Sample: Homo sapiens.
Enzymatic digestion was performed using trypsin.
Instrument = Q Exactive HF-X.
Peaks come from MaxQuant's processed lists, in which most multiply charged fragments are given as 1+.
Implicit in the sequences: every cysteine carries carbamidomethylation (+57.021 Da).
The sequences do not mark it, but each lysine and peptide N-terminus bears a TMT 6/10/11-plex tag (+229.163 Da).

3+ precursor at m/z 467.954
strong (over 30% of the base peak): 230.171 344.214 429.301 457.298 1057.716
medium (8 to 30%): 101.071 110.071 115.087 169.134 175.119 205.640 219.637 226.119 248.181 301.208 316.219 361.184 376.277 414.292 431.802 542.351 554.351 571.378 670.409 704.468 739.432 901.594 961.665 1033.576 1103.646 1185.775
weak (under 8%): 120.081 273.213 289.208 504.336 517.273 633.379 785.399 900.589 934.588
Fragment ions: 376.277 -> y1 +K, 633.379 -> y3 +QE, 301.208 -> b1 +A, 414.292 -> b2 +L, 542.351 -> b3 +Q, 670.409 -> b4 +Q, 273.213 -> a1, 101.071 -> immonium Q, 230.171 -> tag ion
Possible peptides:
1. ALQQVQEK (90%)
Modifications: only the fixed ones | Chemical formula: C56[13C]8H110N14[15N]2O18 | Calculated monoisotopic mass: 1400.8393 Da | Intensity explained: 22% | Bonds covered: 6 of 7 | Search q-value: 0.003 | Protein: Nuclear mitotic apparatus protein 1 (NUMA1, Q14980) | Organism: Homo sapiens | Stretches of unproven order: Q6-E7